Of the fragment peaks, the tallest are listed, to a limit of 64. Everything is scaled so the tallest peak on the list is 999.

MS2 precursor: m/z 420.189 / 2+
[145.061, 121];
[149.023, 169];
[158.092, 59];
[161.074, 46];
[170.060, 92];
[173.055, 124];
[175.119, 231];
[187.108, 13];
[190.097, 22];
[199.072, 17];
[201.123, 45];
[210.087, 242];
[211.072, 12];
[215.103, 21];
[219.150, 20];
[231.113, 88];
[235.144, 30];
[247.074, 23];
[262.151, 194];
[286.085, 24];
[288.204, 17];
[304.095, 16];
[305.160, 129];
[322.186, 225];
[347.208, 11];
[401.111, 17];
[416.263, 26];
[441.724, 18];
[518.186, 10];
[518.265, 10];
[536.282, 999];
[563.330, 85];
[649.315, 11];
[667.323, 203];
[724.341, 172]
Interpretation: N[Deamidated]GMDVFR (prob. 99%)
Modifications: deamidation on N1 | Elemental formula: C35H54N10O12S | Calculated mass: 838.3643 Da | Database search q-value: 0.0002
Annotated peaks:
[145.061, 121] "a2";
[149.023, 169] "?";
[158.092, 59] "y1-17";
[161.074, 46] "?";
[170.060, 92] "?";
[173.055, 124] "b2";
[175.119, 231] "y1";
[187.108, 13] "int(DV-28)";
[190.097, 22] "?";
[199.072, 17] "?";
[201.123, 45] "?";
[210.087, 242] "?";
[211.072, 12] "?";
[215.103, 21] "int(DV)";
[219.150, 20] "?";
[231.113, 88] "?";
[235.144, 30] "?";
[247.074, 23] "int(MD)";
[262.151, 194] "?";
[286.085, 24] "b3-18";
[288.204, 17] "?";
[304.095, 16] "b3";
[305.160, 129] "y2-17";
[322.186, 225] "y2";
[347.208, 11] "?";
[401.111, 17] "b4-18";
[416.263, 26] "?";
[441.724, 18] "?";
[518.186, 10] "b5";
[518.265, 10] "y4-18";
[536.282, 999] "y4";
[563.330, 85] "?";
[649.315, 11] "y5-18";
[667.323, 203] "y5";
[724.341, 172] "y6"

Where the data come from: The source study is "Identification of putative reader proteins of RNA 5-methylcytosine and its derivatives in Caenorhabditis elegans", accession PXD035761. Origin (species): Caenorhabditis elegans. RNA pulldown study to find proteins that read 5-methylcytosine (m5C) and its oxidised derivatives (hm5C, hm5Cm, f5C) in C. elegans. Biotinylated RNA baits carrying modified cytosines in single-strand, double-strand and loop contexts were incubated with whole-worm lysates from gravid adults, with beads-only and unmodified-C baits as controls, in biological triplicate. Conditions of this sample: material: whole worm lysate, RNA bait pulldown; time: gravid adult; medium: NGM plates with E. coli HB101. The protein sample was treated with trypsin for digestion. Data acquired on Q Exactive. Multiply charged fragments may be listed at their singly charged m/z, since the data were charge-deconvoluted.